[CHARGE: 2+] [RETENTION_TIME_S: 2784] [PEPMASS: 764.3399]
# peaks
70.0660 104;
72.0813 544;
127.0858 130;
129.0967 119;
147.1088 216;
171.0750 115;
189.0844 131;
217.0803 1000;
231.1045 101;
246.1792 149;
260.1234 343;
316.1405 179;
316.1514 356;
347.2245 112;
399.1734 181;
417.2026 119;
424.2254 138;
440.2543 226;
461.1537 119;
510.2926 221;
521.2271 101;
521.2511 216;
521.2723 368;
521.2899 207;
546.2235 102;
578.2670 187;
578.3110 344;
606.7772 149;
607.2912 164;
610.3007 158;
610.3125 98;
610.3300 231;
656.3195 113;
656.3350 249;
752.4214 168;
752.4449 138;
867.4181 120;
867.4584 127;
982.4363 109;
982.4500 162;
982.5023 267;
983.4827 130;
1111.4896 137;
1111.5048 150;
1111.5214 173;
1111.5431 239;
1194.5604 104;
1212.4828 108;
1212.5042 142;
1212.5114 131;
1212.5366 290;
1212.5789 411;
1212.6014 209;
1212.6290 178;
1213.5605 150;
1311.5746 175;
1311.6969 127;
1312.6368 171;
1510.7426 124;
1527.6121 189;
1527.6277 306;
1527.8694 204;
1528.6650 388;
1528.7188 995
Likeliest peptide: TDVTEDDKNYTVK
Conf.: 99%
Mods: none | Elemental formula: C64H102N16O27 | Error: -29.3 ppm | Share of listed intensity explained: 37% | Cleavages seen: 10 of 12 | Protein's organism: Limosilactobacillus reuteri | Neutral mass: 1526.665 Da
Peak identities:
147.1088 → y1
246.1792 → y2
347.2245 → y3
510.2926 → y4
752.4214 → y6
867.4584 → y7
982.5023 → y8
1111.5214 → y9
1212.5789 → y10
606.7772 → y10++
656.3195 → y11++
217.0803 → b2
316.1514 → b3
417.2026 → b4
546.2235 → b5
607.2912 → y5-NH3
1194.5604 → y10-H2O
399.1734 → b4-H2O
189.0844 → a2
461.1537 → int TEDD
521.2271 → int DKNY
72.0813 → Imm-V

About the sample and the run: Sample conditions: organism: Lactobacillus reuteri; strain: ATCC 23272; material: cell pellet; time: 60 h growth; medium: MRS broth, anaerobic. Protein cleavage by trypsin. MS/MS acquired on TripleTOF 5600.